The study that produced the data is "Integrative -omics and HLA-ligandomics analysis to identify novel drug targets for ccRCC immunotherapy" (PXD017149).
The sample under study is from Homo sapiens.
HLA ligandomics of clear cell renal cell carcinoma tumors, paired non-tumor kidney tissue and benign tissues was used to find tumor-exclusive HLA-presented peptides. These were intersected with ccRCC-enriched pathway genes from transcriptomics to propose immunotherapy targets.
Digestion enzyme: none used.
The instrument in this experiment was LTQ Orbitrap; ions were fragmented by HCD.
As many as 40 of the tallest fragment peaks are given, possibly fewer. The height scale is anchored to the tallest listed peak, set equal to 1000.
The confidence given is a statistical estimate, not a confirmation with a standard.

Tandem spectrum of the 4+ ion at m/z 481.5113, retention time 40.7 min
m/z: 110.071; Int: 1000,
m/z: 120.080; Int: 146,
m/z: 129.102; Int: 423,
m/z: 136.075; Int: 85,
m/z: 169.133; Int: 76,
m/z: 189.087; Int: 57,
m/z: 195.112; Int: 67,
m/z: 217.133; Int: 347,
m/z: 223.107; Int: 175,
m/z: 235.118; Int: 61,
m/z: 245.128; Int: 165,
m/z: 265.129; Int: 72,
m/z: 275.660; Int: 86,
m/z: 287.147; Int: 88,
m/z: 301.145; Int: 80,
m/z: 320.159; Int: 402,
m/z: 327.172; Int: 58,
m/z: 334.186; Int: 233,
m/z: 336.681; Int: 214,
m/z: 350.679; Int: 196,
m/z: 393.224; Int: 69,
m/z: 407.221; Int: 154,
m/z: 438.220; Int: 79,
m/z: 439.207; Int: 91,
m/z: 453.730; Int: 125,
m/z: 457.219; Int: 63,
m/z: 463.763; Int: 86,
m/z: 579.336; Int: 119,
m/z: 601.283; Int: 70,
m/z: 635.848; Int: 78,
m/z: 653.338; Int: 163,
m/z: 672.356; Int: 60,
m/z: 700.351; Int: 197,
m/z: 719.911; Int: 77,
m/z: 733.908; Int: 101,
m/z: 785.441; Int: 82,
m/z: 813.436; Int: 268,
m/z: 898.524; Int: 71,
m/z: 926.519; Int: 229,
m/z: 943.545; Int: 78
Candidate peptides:
1. GSHRYVILKSEPVHPFG, probability 99%
PTMs: none
Chemical formula: C89H135N25O23
Monoisotopic mass: 1922.0163 Da
Error: -0.1 ppm
Matched intensity: 75%
Bonds covered: 9 of 16
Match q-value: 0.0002
Measured neutral mass: 1922.016 Da
Fragment matches: 110.071: Imm-H | 320.159: y3 | 217.133: PF-CO internal | 813.436: b7 | 334.186: PVH internal | 926.519: b8 | 700.351: b6 | 350.679: b6²⁺ | 223.107: y2 | 245.128: PF internal | 653.338: y6 | 407.221: b7²⁺ | 120.080: Imm-F | 733.908: b13²⁺ | 439.207: y4-H2O | 463.763: b8²⁺ | 136.075: Imm-Y | 785.441: a7 | 301.145: b5²⁺ | 438.220: b4 | 635.848: b11²⁺ | 898.524: a8 | 601.283: b5 | 457.219: y4 | 235.118: HP internal | 672.356: a6 | 327.172: y6²⁺